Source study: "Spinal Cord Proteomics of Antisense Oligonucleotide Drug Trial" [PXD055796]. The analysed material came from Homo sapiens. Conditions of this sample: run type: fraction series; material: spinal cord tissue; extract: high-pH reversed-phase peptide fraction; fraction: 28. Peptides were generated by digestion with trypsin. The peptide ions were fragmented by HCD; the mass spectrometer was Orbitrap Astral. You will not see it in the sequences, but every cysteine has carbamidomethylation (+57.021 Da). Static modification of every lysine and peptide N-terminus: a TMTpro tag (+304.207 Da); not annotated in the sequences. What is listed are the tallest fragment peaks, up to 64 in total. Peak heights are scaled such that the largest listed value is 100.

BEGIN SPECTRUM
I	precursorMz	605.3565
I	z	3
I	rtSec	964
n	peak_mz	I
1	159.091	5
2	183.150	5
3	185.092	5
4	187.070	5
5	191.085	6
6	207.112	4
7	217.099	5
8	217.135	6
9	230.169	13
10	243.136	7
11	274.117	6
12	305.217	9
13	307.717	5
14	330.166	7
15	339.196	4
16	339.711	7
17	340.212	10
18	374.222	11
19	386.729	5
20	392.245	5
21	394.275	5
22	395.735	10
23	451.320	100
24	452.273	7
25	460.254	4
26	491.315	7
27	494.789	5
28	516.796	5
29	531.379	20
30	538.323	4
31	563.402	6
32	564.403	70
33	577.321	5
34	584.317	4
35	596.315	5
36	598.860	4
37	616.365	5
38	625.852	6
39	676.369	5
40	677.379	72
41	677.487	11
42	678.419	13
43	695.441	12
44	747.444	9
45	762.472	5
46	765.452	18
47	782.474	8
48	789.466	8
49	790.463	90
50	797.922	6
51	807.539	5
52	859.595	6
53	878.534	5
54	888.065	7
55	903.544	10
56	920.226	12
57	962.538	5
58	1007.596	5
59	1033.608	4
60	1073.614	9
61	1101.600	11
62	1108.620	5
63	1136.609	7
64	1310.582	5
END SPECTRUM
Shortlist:
1) SVADLIESMLK, firm, 99%
Mods: only the fixed ones
Monoisotopic mass: 1813.0516 Da
Share of listed intensity explained: 59%
Source protein: L-lactate dehydrogenase B chain (LDHB, P07195)
Residues: 256-266
Residues whose order the peaks leave open: A3-D4
Labelled peaks:
* 451.320 = y1
* 790.463 = b5
* 677.379 = b4
* 564.403 = y2
* 765.452 = y4-NH3
* 678.419 = y3-NH3
* 695.441 = y3
* 1101.600 = b8-H2O
* 903.544 = b6
* 305.217 = intact tag
* 782.474 = y4
* 339.711 = y3-NH3++
* 491.315 = b2
* 330.166 = IES internal
* 392.245 = b1
* 187.070 = AD internal